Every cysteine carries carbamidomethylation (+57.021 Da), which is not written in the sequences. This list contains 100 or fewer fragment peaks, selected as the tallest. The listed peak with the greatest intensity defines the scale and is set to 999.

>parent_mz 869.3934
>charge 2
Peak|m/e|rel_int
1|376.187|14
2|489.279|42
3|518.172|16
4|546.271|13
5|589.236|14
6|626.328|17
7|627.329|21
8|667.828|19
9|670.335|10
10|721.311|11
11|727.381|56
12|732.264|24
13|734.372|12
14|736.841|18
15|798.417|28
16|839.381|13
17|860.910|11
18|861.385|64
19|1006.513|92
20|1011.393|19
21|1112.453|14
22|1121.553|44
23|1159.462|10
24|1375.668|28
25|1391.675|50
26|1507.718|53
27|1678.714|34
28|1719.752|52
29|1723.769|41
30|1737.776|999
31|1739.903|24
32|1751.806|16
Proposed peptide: ACDGNVDHAATHISNR 0.99
Molecular formula: C68H108N26O26S
Monoisotopic mass: 1736.7649 Da
Precursor error: +4.2 ppm
Matched intensity: 76%
Bond coverage: 10 of 15
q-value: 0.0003
Protein's organism: Mus musculus
Observed mass: 1736.772 Da
Fragment annotation: {"376.187": "y3", "489.279": "y4", "518.172": "b5", "626.328": "y5", "667.828": "y12^2", "727.381": "y6", "732.264": "b7", "798.417": "y7", "1006.513": "y9", "1011.393": "b10", "1112.453": "b11", "1121.553": "y10", "1391.675": "y13", "1737.776": "precursor"}

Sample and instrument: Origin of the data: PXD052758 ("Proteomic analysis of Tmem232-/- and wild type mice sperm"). Species sampled: Mus musculus. The study asks how loss of the transmembrane protein TMEM232 causes immotile, malformed sperm and male infertility in mice. Sperm from caudal epididymides of three Tmem232 knockout and three wild-type adult mice were compared by TMT-labelled quantitative proteomics. Sample details: material: sperm from caudal epididymis; time: 8 weeks old; multiplexed genotypes: Tmem232 knockout and wild type. Digestion of the proteins employed trypsin. MS instrument: timsTOF Pro. These are deconvoluted peaks, so an ion of higher charge, the precursor included, can appear at its 1+ m/z.